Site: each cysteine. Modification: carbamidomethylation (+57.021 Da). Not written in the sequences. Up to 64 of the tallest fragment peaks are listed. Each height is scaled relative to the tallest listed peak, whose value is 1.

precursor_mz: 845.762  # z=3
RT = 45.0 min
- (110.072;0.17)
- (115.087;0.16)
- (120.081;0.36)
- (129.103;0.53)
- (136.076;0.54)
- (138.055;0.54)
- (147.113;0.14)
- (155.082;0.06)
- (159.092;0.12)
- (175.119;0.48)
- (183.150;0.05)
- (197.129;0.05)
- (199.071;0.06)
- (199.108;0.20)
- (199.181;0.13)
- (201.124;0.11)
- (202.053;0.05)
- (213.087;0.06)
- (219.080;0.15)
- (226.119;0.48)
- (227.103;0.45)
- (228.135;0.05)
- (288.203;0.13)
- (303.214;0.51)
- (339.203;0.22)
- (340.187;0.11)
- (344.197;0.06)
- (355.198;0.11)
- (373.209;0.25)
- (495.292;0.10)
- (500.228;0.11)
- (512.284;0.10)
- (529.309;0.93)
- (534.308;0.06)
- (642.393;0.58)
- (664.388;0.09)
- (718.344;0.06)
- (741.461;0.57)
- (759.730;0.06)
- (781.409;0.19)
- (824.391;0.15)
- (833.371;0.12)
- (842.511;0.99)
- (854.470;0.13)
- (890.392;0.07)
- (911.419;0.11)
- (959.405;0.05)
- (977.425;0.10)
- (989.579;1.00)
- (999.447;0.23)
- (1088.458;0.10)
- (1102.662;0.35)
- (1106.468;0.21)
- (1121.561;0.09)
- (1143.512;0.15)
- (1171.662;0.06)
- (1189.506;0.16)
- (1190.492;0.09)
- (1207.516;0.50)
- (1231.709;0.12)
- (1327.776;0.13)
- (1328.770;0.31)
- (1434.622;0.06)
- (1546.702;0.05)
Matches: {"KIEEAM(ox)DGSETPQLFTVLPEKR isolated at M+1": "80%", "KIEEAM(ox)DGSETPQ(deam)LFTVLPEKR": "10%"}
The 1 Da shift has two readings: isotope or deamidation.
Observed mass: 2534.264 Da (M+1 peak)
Ions assigned (top candidate):
y(1): 175.119
y(2): 303.214
y(4): 529.309
y(5): 642.393
y(6): 741.461
y(7): 842.511
y(8): 989.579
y(8)^2+: 495.292
y(9): 1102.662
y(11): 1327.776
y(11)^2+: 664.388
b(6): 718.344
b(7): 833.371
b(8): 890.392
b(9): 977.425
b(10): 1106.468
b(11): 1207.516
y(4)-17: 512.284
b(10)-18: 1088.458
b(11)-64: 1143.512
b(11)-18: 1189.506
b(11)-17: 1190.492
int(TP): 199.108
int(TV): 201.124
int(AM(ox)): 219.080
int(PQ): 226.119
int(PE): 227.103
int(PQL): 339.203
int(LPE): 340.187
int(PEK): 355.198
F immonium: 120.081
y(11) iso1: 1328.770

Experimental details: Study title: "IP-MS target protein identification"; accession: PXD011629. Experimental condition: material: SDS-PAGE gel band of immunoprecipitate; treatment: immunoprecipitation with monoclonal antibody; extract: antibody pull-down, in-gel digest. The peptides result from digestion with trypsin. Frag. method: HCD.